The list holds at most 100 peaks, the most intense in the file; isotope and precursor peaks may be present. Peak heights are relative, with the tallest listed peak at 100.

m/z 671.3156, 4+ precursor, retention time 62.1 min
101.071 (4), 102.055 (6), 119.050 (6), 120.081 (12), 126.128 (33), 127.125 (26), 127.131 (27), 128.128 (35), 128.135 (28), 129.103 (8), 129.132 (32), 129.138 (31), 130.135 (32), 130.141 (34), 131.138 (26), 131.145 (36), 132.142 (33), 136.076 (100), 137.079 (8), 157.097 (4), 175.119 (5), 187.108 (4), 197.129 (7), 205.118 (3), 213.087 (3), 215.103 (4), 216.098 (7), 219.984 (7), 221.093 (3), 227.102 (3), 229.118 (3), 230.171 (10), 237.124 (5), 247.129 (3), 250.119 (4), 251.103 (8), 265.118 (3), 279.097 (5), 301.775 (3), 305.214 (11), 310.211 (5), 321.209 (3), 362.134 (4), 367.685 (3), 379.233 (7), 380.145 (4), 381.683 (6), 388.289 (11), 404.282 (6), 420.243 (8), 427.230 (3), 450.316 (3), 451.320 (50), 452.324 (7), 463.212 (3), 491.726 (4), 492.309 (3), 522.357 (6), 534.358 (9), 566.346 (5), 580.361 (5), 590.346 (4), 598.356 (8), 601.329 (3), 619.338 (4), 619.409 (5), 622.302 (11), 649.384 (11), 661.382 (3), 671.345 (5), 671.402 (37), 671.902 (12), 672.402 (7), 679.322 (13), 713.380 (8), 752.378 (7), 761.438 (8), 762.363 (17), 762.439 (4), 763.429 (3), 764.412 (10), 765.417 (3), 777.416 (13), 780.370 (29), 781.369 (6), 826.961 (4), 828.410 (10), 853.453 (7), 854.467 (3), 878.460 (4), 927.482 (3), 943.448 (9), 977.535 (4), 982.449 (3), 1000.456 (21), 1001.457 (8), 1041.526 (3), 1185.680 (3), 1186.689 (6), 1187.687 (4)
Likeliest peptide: [+304.2071]-DSDGTYGVVDYTNYDDM[+15.9949]K[+304.2071] [0.99]
Formula: C103[13C]14H174N22[15N]4O43S; Calculated monoisotopic mass: 2681.2300 Da; Mass error: +1.2 ppm; Matched intensity: 72%; Bond coverage: 9 of 17; Stretches of unproven order: S2-D3, Y6-G7, V8-Y14
Peak labels: 126.128 = reporter ion | 127.125 = reporter ion | 127.131 = reporter ion | 128.128 = reporter ion | 128.135 = reporter ion | 129.103 = internal GV-CO | 129.132 = reporter ion | 129.138 = reporter ion | 130.135 = reporter ion | 130.141 = reporter ion | 131.138 = reporter ion | 131.145 = reporter ion | 132.142 = reporter ion | 136.076 = immonium Y | 137.079 = immonium Y 13C | 157.097 = internal GV | 187.108 = internal VD-CO | 215.103 = internal VD | 216.098 = internal TN | 221.093 = internal YG | 237.124 = internal TY-CO | 251.103 = internal DY-CO | 265.118 = internal TY | 279.097 = internal DY | 305.214 = tag ion | 362.134 = internal DYT-H2O | 380.145 = internal DYT | 420.243 = b1 | 451.320 = y1 | 452.324 = y1 13C | 534.358 = y2-CH4SO | 598.356 = y2 | 622.302 = b3 | 649.384 = y3-CH4SO | 679.322 = b4 | 713.380 = y3 | 752.378 = a5 | 762.363 = b5-H2O | 764.412 = y4-CH4SO | 765.417 = y4-CH4SO 13C | 780.370 = b5 | 781.369 = b5 13C | 828.410 = y4 | 982.449 = b7-H2O | 1000.456 = b7 | 1001.457 = b7 13C

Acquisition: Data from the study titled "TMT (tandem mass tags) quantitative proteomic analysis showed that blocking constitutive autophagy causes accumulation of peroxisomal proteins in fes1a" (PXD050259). Source organism: Arabidopsis thaliana. Digestion enzyme: trypsin. MS2 spectra: HCD, acquired on Q Exactive HF.